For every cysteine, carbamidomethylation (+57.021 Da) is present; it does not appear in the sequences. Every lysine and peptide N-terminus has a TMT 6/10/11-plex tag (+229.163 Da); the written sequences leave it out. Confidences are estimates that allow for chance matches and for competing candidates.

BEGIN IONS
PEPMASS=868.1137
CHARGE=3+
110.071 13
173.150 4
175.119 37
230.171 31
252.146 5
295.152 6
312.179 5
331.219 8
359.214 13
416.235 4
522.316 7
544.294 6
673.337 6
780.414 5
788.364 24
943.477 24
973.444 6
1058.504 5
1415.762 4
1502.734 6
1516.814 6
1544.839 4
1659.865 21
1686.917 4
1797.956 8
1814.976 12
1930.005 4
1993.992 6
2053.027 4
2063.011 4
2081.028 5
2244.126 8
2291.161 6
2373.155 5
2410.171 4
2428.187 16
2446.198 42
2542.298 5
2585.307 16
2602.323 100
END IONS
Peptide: EGQEDQGLTKDYGNSPLHR
Probability: 99%
Modifications: only the fixed ones; Calculated mass: 2601.3189 Da; Precursor error: +0.1 ppm; Matched intensity: 79%; Bond coverage: 16 of 18; Protein match: Polypyrimidine tract-binding protein 1 (PTBP1, P26599); Taxon: Homo sapiens
Annotated peaks: 110.071 H immonium; 175.119 y1; 230.171 whole tag; 295.152 y2-NH3; 312.179 y2; 331.219 a1; 359.214 b1; 416.235 b2; 522.316 y4; 544.294 b3; 673.337 b4; 780.414 y7; 788.364 b5; 943.477 y8; 973.444 b7; 1058.504 y9; 1415.762 y10; 1516.814 y11; 1544.839 b10; 1659.865 b11; 1686.917 y13; 1797.956 y14-NH3; 1814.976 y14; 1930.005 y15; 1993.992 b14; 2053.027 a15; 2063.011 b15-H2O; 2081.028 b15; 2244.126 y18; 2291.161 b17; 2602.323 p

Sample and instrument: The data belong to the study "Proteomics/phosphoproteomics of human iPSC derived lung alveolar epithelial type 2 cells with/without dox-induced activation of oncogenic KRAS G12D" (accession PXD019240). Sample species: Homo sapiens. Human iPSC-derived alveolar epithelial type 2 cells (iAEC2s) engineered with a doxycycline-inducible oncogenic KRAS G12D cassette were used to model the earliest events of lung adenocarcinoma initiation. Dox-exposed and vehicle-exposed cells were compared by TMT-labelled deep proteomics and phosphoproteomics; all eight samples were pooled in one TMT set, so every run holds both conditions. The peptides come from proteins digested with trypsin. Source instrument: Q Exactive HF-X. Fragment peaks have been charge-reduced to 1+ wherever their charge could be determined.